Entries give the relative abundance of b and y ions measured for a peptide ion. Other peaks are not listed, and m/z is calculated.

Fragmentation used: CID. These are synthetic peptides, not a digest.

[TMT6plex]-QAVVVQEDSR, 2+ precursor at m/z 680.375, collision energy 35
{262.151, 609} (y2)
{358.229, 160} (b1)
{377.178, 60} (y3)
{429.266, 150} (b2)
{506.221, 20} (y4)
{528.334, 250} (b3)
{627.403, 280} (b4)
{634.279, 40} (y5)
{726.471, 210} (b5)
{733.348, 90} (y6)
{832.416, 160} (y7)
{854.530, 110} (b6)
{931.484, 130} (y8)
{983.572, 120} (b7)
{1002.521, 250} (y9)
{1098.599, 999} (b8)
{1185.631, 50} (b9)

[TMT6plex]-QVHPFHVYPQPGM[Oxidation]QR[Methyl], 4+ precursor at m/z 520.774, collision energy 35
{297.682, 10} (b3²⁺)
{309.655, 110} (y5²⁺)
{413.228, 100} (b8³⁺)
{422.211, 519} (y7²⁺)
{445.578, 20} (b9³⁺)
{457.297, 30} (b2)
{464.229, 10} (y3)
{488.272, 999} (b6²⁺)
{496.247, 20} (y12³⁺)
{503.742, 30} (y8²⁺)
{537.806, 90} (b7²⁺)
{588.634, 10} (b13³⁺)
{594.356, 20} (b3)
{618.303, 400} (y5)
{619.338, 619} (b8²⁺)
{631.321, 20} (b14³⁺)
{731.893, 120} (b10²⁺)
{743.867, 10} (y12²⁺)
{843.414, 10} (y7)

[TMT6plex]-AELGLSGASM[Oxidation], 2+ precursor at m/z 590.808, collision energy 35
{166.053, 10} (y1)
{253.085, 418} (y2)
{301.207, 10} (b1)
{324.122, 51} (y3)
{381.144, 153} (y4)
{430.250, 61} (b2)
{468.176, 387} (y5)
{543.334, 112} (b3)
{581.260, 122} (y6)
{600.355, 41} (b4)
{638.281, 71} (y7)
{713.440, 510} (b5)
{751.365, 51} (y8)
{800.472, 326} (b6)
{857.493, 133} (b7)
{880.408, 10} (y9)
{928.530, 999} (b8)
{1015.562, 530} (b9)

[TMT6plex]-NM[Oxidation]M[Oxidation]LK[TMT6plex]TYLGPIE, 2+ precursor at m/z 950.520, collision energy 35
{344.213, 31} (b1)
{358.197, 51} (y3)
{415.219, 82} (y4)
{491.249, 31} (b2)
{528.303, 51} (y5)
{575.339, 10} (y8²⁺)
{605.340, 51} (b6²⁺)
{638.284, 21} (b3)
{686.872, 124} (b7²⁺)
{691.366, 103} (y6)
{705.399, 31} (y10²⁺)
{743.414, 330} (b8²⁺)
{751.368, 31} (b4)
{771.925, 422} (b9²⁺)
{778.917, 31} (y11²⁺)
{792.414, 51} (y7)
{820.451, 113} (b10²⁺)
{876.993, 999} (b11²⁺)
{1108.626, 51} (b5)
{1149.672, 62} (y8)
{1209.674, 31} (b6)
{1262.756, 41} (y9)
{1372.737, 51} (b7)
{1409.791, 10} (y10)
{1485.821, 41} (b8)
{1542.842, 41} (b9)

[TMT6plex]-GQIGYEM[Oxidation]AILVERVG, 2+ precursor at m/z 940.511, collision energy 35
{287.192, 45} (b1)
{331.209, 119} (y3)
{415.250, 268} (b2)
{460.251, 75} (y4)
{502.284, 15} (y9²⁺)
{528.334, 239} (b3)
{559.320, 134} (y5)
{566.805, 75} (y10²⁺)
{585.356, 134} (b4)
{672.404, 268} (y6)
{733.390, 60} (y13²⁺)
{748.419, 298} (b5)
{785.488, 447} (y7)
{797.419, 149} (y14²⁺)
{853.461, 745} (b13²⁺)
{856.525, 194} (y8)
{877.462, 477} (b6)
{902.995, 999} (b14²⁺)
{1003.560, 194} (y9)
{1024.497, 60} (b7)
{1095.534, 104} (b8)
{1132.603, 89} (y10)
{1208.618, 209} (b9)
{1295.666, 60} (y11)
{1321.702, 119} (b10)
{1352.688, 209} (y12)
{1420.771, 75} (b11)
{1465.772, 60} (y13)
{1549.813, 89} (b12)
{1705.914, 30} (b13)

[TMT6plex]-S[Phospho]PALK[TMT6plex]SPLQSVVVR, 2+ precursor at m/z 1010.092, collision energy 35
{373.256, 10} (y3)
{397.169, 70} (b1)
{472.324, 10} (y4)
{494.221, 10} (b2)
{559.356, 30} (y5)
{565.258, 40} (b3)
{666.888, 10} (b8²⁺)
{671.424, 40} (y10²⁺)
{678.343, 50} (b4)
{687.415, 30} (y6)
{727.966, 20} (y11²⁺)
{730.918, 10} (b9²⁺)
{763.485, 10} (y12²⁺)
{800.499, 20} (y7)
{812.011, 999} (y13²⁺)
{873.502, 280} (b12²⁺)
{897.552, 210} (y8)
{923.036, 40} (b13²⁺)
{984.584, 160} (y9)
{1035.600, 40} (b5)
{1122.632, 20} (b6)
{1332.769, 10} (b8)
{1341.842, 90} (y10)
{1454.926, 30} (y11)
{1460.828, 10} (b9)
{1525.963, 20} (y12)
{1623.016, 200} (y13)
{1745.997, 60} (b12)
{1845.065, 30} (b13)

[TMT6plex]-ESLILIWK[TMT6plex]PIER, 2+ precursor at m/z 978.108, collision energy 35
{304.162, 20} (y2)
{359.213, 140} (b1)
{446.245, 280} (b2)
{514.298, 410} (y4)
{529.321, 30} (y6²⁺)
{559.329, 589} (b3)
{585.863, 50} (y7²⁺)
{642.406, 60} (y8²⁺)
{672.413, 859} (b4)
{698.948, 140} (y9²⁺)
{721.463, 250} (b8²⁺)
{755.490, 40} (y10²⁺)
{769.989, 20} (b9²⁺)
{785.497, 999} (b5)
{799.006, 340} (y11²⁺)
{826.531, 90} (b10²⁺)
{871.556, 539} (y5)
{891.052, 340} (b11²⁺)
{898.581, 849} (b6)